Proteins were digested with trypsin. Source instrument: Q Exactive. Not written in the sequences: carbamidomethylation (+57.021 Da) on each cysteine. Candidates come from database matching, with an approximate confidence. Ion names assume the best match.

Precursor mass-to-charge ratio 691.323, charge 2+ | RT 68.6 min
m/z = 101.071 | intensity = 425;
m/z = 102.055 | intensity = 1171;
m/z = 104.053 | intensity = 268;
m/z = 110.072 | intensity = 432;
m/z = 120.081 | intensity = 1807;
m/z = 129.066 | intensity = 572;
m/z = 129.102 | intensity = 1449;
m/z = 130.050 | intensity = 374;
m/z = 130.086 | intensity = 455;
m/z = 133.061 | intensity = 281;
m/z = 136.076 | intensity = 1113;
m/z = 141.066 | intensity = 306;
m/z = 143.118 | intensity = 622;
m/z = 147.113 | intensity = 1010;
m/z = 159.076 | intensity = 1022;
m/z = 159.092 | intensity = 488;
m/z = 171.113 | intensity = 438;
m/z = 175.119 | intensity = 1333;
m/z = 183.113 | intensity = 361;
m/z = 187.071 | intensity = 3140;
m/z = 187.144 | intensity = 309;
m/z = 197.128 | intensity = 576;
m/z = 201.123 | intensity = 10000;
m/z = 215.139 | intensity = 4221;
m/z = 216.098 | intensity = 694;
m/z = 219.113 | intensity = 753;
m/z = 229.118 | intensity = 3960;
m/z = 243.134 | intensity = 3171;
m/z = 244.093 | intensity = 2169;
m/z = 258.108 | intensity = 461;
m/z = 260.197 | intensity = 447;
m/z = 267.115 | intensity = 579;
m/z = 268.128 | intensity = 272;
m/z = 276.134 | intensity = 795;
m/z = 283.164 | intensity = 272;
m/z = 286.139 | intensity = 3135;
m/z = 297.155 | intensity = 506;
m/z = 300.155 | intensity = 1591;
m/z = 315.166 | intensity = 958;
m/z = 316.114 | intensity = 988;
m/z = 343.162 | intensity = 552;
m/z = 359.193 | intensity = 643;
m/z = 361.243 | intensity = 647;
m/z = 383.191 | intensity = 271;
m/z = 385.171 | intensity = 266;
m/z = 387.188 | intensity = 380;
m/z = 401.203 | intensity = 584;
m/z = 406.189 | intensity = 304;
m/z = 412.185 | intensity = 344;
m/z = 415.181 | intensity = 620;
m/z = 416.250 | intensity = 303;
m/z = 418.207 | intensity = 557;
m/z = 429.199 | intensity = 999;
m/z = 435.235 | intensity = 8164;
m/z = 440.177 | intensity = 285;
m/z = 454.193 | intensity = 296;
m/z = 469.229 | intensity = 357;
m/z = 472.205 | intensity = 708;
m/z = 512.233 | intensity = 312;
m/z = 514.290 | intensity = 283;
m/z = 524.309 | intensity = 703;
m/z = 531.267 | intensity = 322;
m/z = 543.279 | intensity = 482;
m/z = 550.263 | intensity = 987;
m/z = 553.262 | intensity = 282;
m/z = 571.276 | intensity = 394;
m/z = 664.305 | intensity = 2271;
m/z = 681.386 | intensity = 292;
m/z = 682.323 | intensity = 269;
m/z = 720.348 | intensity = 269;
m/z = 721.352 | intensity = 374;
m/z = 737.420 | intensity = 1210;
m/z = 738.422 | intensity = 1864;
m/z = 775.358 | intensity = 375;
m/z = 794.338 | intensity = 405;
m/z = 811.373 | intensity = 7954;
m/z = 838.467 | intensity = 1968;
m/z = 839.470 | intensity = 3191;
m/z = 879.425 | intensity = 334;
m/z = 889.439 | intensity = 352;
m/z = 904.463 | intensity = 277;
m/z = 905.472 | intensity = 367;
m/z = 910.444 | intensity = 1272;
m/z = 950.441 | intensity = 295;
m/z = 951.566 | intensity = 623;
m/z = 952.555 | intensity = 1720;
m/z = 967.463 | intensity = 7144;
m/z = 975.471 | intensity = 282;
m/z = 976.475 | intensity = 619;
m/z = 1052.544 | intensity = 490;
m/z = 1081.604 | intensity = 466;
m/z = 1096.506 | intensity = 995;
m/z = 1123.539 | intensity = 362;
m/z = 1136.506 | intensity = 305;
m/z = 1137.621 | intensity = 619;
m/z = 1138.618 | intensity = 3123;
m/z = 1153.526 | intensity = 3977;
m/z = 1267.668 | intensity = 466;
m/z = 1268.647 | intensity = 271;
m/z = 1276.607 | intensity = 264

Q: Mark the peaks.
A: a2 at 201.12, y3 at 435.24, y6 at 811.37, y8 at 967.46, y10 at 1153.53, b2 at 229.12, internal GE at 187.07, b3 at 286.14, y5 at 664.31, internal GEG at 244.09, Imm-F at 120.08, y1 at 175.12, y7 at 910.44, Imm-E at 102.06, Imm-Y at 136.08, internal GE-CO at 159.08, y9 at 1096.51, y4 at 550.26, b5 at 472.21, internal LG-CO at 143.12, b4 at 415.18, y3-NH3 at 418.21, internal GEGV at 343.16, a6 at 543.28, internal LG at 171.11, b6 at 571.28, a4 at 387.19, y10-NH3 at 1136.51, y6²⁺ at 406.19, b5-H2O at 454.19, y8-NH3 at 950.44, b6-H2O at 553.26, b3-H2O at 268.13, prec-H2O²⁺ at 682.32

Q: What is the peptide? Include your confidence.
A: {"DLGEGVFNDPYR": 0.99}
Probable second peptide in the scan: LEGELTGGVYTLK (2+, m/z 690.37): y1 at 147.11, b2 at 243.13, y2 at 260.20, b3 at 300.16, y3 at 361.24, b4 at 429.20, y4 at 524.31, y7 at 737.42, y8 at 838.47, y11 at 1137.62